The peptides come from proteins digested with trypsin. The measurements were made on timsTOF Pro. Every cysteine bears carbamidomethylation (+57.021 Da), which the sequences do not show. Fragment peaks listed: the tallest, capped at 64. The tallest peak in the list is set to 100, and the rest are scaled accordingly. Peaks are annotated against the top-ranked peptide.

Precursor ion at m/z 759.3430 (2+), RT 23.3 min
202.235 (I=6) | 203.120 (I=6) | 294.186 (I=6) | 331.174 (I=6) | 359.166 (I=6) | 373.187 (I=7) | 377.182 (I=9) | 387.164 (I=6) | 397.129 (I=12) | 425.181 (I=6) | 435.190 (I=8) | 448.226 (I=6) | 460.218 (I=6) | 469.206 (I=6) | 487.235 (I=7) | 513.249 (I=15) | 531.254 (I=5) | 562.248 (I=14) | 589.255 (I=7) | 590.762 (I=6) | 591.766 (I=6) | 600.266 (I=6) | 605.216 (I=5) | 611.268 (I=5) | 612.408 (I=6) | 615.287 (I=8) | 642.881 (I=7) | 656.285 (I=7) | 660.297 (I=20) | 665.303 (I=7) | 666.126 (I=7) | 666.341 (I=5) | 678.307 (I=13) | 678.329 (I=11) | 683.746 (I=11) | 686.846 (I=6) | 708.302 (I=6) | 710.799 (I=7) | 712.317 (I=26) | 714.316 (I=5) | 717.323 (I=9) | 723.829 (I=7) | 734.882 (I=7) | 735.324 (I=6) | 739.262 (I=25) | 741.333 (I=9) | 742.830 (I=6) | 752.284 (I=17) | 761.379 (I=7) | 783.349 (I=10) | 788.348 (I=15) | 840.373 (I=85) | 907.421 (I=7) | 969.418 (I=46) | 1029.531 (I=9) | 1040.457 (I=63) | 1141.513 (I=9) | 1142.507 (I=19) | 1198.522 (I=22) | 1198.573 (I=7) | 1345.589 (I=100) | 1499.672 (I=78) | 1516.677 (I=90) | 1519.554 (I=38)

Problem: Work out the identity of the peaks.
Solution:
- y2, 294.186
- y5, 611.268
- y6, 712.317
- y7, 783.349
- y8, 840.373
- y9, 969.418
- y10, 1040.457
- y11, 1141.513
- y12, 1198.522
- y13, 1345.589
- y14^2, 723.829
- b4, 377.182
- b7, 678.307
- b8, 735.324
- b10, 907.421
- y11-H2O^2, 562.248
- y12-H2O^2, 590.762
- b4-H2O, 359.166
- b5-H2O, 460.218
- b6-H2O, 531.254
- b7-H2O, 660.297
- b8-H2O, 717.323
- b9-H2O, 788.348

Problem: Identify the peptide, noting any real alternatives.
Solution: ATFGTAEGATSDDFK
Estimated probability: 99%

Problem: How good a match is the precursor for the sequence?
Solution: Taking 759.3414 as the calculated m/z, the error equals +2.2 ppm.